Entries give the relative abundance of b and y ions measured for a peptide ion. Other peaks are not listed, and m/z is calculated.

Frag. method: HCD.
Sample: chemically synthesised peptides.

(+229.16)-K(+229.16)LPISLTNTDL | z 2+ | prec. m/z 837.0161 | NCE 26
247.129 [30] (y2+);
348.177 [50] (y3+);
462.219 [40] (y4+);
499.344 [180] (b5++);
555.886 [300] (b6++);
563.267 [40] (y5+);
587.428 [140] (b1+);
606.410 [410] (b7++);
663.431 [509] (b8++);
676.351 [10] (y6+);
700.512 [190] (b2+);
713.955 [509] (b9++);
771.469 [999] (b10++);
910.649 [70] (b4+);
973.520 [40] (y9+);
997.681 [40] (b5+);
1086.604 [10] (y10+);
1110.765 [60] (b6+);
1211.813 [50] (b7+);
1325.856 [20] (b8+)

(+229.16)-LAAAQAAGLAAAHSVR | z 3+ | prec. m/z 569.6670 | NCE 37
175.119 [200] (y1+);
249.643 [110] (y4++);
274.187 [50] (y2+);
285.161 [90] (y5++);
320.680 [130] (y6++);
343.254 [70] (b1+);
356.198 [160] (y7++);
361.219 [190] (y3+);
412.741 [70] (y8++);
414.291 [170] (b2+);
441.251 [70] (y9++);
476.770 [40] (y10++);
485.328 [889] (b3+);
498.278 [300] (y4+);
512.288 [20] (y11++);
556.366 [999] (b4+);
569.315 [539] (y5+);
640.353 [709] (y6+);
684.424 [899] (b5+);
711.390 [989] (y7+);
755.461 [370] (b6+);
824.474 [210] (y8+);
826.498 [180] (b7+);
881.495 [819] (y9+);
883.520 [739] (b8+);
952.532 [380] (y10+);
996.604 [40] (b9+);
1023.569 [210] (y11+);
1067.641 [20] (b10+);
1138.678 [10] (b11+);
1209.715 [10] (b12+)

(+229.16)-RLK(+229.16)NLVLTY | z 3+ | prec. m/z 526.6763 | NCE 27
182.081 [281] (y1+);
193.639 [11] (b1++);
283.129 [382] (y2+);
396.213 [34] (y3+);
428.810 [22] (b3++);
485.832 [45] (b4++);
542.374 [191] (b5++);
591.908 [673] (b6++);
648.450 [999] (b7++);
698.974 [449] (b8++)

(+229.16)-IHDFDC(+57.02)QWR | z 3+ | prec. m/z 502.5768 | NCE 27
175.119 [90] (y1+);
240.660 [390] (b2++);
298.174 [999] (b3++);
325.147 [60] (y4++);
343.254 [120] (b1+);
361.198 [120] (y2+);
371.708 [200] (b4++);
382.661 [20] (y5++);
429.221 [529] (b5++);
456.195 [50] (y6++);
480.313 [190] (b2+);
489.257 [140] (y3+);
509.237 [60] (b6++);
513.709 [20] (y7++);
573.266 [50] (b7++);
582.238 [20] (y8++);
595.340 [170] (b3+);
649.287 [240] (y4+);
742.409 [10] (b4+);
764.314 [300] (y5+);
857.435 [30] (b5+);
911.383 [100] (y6+);
1026.410 [40] (y7+)

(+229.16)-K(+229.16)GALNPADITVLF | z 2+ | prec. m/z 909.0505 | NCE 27
279.170 [60] (y2+);
520.337 [10] (b6++);
555.855 [70] (b7++);
587.428 [20] (b1+);
613.369 [659] (b8++);
669.911 [500] (b9++);
720.435 [999] (b10++);
769.969 [749] (b11++);
826.511 [569] (b12++);
828.571 [20] (b4+);
875.487 [20] (y8+);
942.614 [80] (b5+);
1110.703 [20] (b7+);
1225.730 [30] (b8+);
1338.815 [30] (b9+);
1439.862 [10] (b10+)

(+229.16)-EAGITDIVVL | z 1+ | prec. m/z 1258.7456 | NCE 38
231.170 [70] (y2+);
359.213 [470] (b1+);
430.250 [270] (b2+);
487.271 [589] (b3+);
600.355 [260] (b4+);
701.403 [120] (b5+);
816.430 [999] (b6+);
929.514 [170] (b7+);
1028.583 [50] (b8+)

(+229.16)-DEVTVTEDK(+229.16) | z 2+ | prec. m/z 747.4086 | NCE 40
345.197 [649] (b1+);
376.276 [929] (y1+);
474.240 [999] (b2+);
491.303 [230] (y2+);
573.308 [460] (b3+);
620.345 [170] (y3+);
674.356 [569] (b4+);
721.393 [330] (y4+);
773.424 [210] (b5+);
820.461 [130] (y5+);
874.472 [120] (b6+);
921.509 [190] (y6+);
1118.542 [140] (b8+)

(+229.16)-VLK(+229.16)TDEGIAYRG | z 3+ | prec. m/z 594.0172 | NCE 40
232.140 [90] (y2+);
329.239 [619] (b1+);
395.204 [80] (y3+);
400.294 [160] (b3++);
442.323 [270] (b2+);
450.818 [220] (b4++);
466.241 [130] (y4+);
508.331 [839] (b5++);
572.853 [290] (b6++);
601.363 [999] (b7++);
636.346 [470] (y6+);
657.905 [519] (b8++);
669.864 [100] (y10++);
693.424 [410] (b9++);
726.406 [360] (y11++);
765.389 [819] (y7+);
774.956 [80] (b10++);
880.416 [100] (y8+);
981.464 [170] (y9+);
1451.806 [50] (y11+)

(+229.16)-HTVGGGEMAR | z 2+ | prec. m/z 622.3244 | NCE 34
175.119 [559] (y1+);
246.156 [100] (y2+);
367.229 [629] (b1+);
377.197 [400] (y3+);
434.230 [519] (b7++);
468.277 [320] (b2+);
535.269 [120] (b9++);
567.345 [200] (b3+);
620.282 [100] (y6+);
624.367 [120] (b4+);
677.304 [420] (y7+);
738.410 [100] (b6+);
776.372 [370] (y8+);
867.452 [519] (b7+);
877.420 [999] (y9+);
998.493 [140] (b8+);
1069.530 [360] (b9+)